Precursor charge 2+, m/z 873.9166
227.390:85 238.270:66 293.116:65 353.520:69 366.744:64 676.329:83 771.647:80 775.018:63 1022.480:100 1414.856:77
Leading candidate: YEGYLVSTGTPLDGM[Oxidation]K
Reliability: 0.60
Peak assignments:
* 1022.480 = y(10)
* 676.329 = y(6)
* 293.116 = b(2)

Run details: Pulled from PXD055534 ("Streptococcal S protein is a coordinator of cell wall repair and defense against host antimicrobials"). Origin (species): Streptococcus pneumoniae D39. Sample details: strain: D39; material: cell lysate; medium: C+Y medium; time: exponential phase (OD600 0.2); extract: GFP-Trap pull-down. Proteins were subjected to digestion with trypsin. The peptides were measured on Orbitrap Exploris 480.